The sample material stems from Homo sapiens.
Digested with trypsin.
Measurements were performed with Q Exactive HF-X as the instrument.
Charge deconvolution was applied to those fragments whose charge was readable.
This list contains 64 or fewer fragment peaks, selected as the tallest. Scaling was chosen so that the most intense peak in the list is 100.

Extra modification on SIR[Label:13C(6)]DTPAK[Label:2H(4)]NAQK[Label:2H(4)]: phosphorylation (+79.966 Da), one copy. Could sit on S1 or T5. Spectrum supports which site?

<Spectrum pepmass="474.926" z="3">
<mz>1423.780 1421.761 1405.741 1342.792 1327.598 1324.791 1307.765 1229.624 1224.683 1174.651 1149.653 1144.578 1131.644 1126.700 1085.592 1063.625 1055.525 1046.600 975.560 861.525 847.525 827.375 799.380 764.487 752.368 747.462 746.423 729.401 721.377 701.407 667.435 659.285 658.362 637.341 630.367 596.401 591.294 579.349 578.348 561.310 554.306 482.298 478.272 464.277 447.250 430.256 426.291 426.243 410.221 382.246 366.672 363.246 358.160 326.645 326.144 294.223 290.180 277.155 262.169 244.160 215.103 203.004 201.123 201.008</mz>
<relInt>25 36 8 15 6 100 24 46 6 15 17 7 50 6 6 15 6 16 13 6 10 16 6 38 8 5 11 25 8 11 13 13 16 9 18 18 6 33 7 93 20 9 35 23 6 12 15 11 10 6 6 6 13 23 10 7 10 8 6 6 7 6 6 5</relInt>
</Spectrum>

The site of modification is T5; the peptide is SIR[Label:13C(6)]DT[Phospho]PAK[Label:2H(4)]NAQK[Label:2H(4)]. Putting the modification on T5 matches b(2) at 201.123, b(3) at 363.246 and b(4) at 478.272; putting it on S1 does not.

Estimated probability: 0.99
Ion assignments: y(4) at 464.277 | y(5) at 596.401 | y(6) at 667.435 | y(7) at 764.487 | b(2) at 201.123 | b(3) at 363.246 | b(4) at 478.272 | b(5) at 659.285 | b(7) at 827.375 | b(10) at 1144.578 | y(2)-17 at 262.169 | y(4)-17 at 447.250 | y(7)-17 at 747.462 | y(8)-98 at 847.525 | b(5)-98 at 561.310 | b(6)-98 at 658.362 | b(7)-98 at 729.401 | b(8)-98 at 861.525 | b(9)-98 at 975.560 | b(9)-18 at 1055.525 | b(10)-98 at 1046.600 | b(11)-98 at 1174.651 | a(7) at 799.380